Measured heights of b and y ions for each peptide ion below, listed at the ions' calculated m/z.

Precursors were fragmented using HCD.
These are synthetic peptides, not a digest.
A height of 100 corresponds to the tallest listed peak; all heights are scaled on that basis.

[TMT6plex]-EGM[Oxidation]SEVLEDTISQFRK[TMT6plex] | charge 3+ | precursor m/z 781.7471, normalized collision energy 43
266.692 (rel. int. 2) (y2(2+))
340.226 (rel. int. 7) (y3(2+))
359.213 (rel. int. 66) (b1)
376.276 (rel. int. 100) (y1)
404.256 (rel. int. 8) (y4(2+))
416.234 (rel. int. 39) (b2)
447.772 (rel. int. 9) (y5(2+))
504.314 (rel. int. 11) (y6(2+))
532.377 (rel. int. 5) (y2)
554.837 (rel. int. 89) (y7(2+))
563.270 (rel. int. 11) (b3)
612.351 (rel. int. 18) (y8(2+))
650.302 (rel. int. 5) (b4)
676.872 (rel. int. 6) (y9(2+))
679.445 (rel. int. 7) (y3)
733.414 (rel. int. 12) (y10(2+))
779.344 (rel. int. 16) (b5)
782.948 (rel. int. 8) (y11(2+))
807.504 (rel. int. 6) (y4)
847.470 (rel. int. 16) (y12(2+))
890.986 (rel. int. 10) (y13(2+))
894.536 (rel. int. 25) (y5)
1007.620 (rel. int. 7) (y6)
1108.668 (rel. int. 19) (y7)
1223.695 (rel. int. 12) (y8)
1352.737 (rel. int. 10) (y9)
1465.821 (rel. int. 8) (y10)

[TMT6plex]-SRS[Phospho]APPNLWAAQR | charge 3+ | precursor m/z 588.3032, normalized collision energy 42
175.119 (rel. int. 100) (y1)
237.155 (rel. int. 50) (b2(2+))
303.178 (rel. int. 20) (y2)
317.202 (rel. int. 11) (b1)
320.654 (rel. int. 43) (b3(2+))
374.215 (rel. int. 20) (y3)
445.252 (rel. int. 63) (y4)
510.247 (rel. int. 14) (b7(2+))
566.789 (rel. int. 11) (b8(2+))
631.331 (rel. int. 63) (y5)
744.415 (rel. int. 21) (y6)
858.458 (rel. int. 18) (y7)
955.511 (rel. int. 31) (y8)
1052.564 (rel. int. 23) (y9)
1123.601 (rel. int. 6) (y10)

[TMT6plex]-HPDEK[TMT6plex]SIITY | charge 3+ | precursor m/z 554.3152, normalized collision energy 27
182.081 (rel. int. 15) (y1)
283.129 (rel. int. 32) (y2)
290.158 (rel. int. 3) (b3(2+))
354.679 (rel. int. 1) (b4(2+))
367.229 (rel. int. 17) (b1)
396.213 (rel. int. 3) (y3)
533.308 (rel. int. 11) (b5(2+))
576.824 (rel. int. 28) (b6(2+))
579.309 (rel. int. 3) (b3)
633.366 (rel. int. 100) (b7(2+))
647.858 (rel. int. 4) (y9(2+))
689.908 (rel. int. 99) (b8(2+))
740.432 (rel. int. 24) (b9(2+))

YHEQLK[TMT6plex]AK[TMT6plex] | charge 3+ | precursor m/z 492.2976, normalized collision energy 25
301.130 (rel. int. 35) (b2)
376.276 (rel. int. 6) (y1)
402.789 (rel. int. 13) (y3(2+))
430.172 (rel. int. 9) (b3)
447.313 (rel. int. 8) (y2)
459.331 (rel. int. 12) (y4(2+))
514.790 (rel. int. 9) (b6(2+))
523.360 (rel. int. 28) (y5(2+))
550.309 (rel. int. 2) (b7(2+))
558.231 (rel. int. 3) (b4)
587.882 (rel. int. 100) (y6(2+))
656.411 (rel. int. 2) (y7(2+))
671.315 (rel. int. 3) (b5)

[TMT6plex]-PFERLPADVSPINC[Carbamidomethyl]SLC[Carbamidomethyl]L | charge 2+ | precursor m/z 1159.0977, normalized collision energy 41
292.133 (rel. int. 27) (y2)
474.291 (rel. int. 11) (b2)
603.334 (rel. int. 18) (b3)
627.856 (rel. int. 12) (b9(2+))
671.372 (rel. int. 28) (b10(2+))
719.898 (rel. int. 11) (b11(2+))
759.435 (rel. int. 25) (b4)
776.440 (rel. int. 9) (b12(2+))
833.462 (rel. int. 17) (b13(2+))
1155.636 (rel. int. 100) (b8)
1254.704 (rel. int. 9) (b9)
1341.736 (rel. int. 18) (b10)

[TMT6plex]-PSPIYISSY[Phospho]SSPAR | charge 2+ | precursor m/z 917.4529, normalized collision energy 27
175.119 (rel. int. 34) (y1)
246.156 (rel. int. 6) (y2)
343.209 (rel. int. 37) (y3)
414.255 (rel. int. 100) (b2)
430.241 (rel. int. 14) (y4)
624.392 (rel. int. 45) (b4)
787.455 (rel. int. 30) (b5)
900.539 (rel. int. 62) (b6)
934.367 (rel. int. 57) (y8)
987.571 (rel. int. 15) (b7)
1047.451 (rel. int. 22) (y9)
1074.603 (rel. int. 9) (b8)
1210.514 (rel. int. 33) (y10)
1420.651 (rel. int. 55) (y12)
1491.697 (rel. int. 19) (b11)
1659.787 (rel. int. 18) (b13)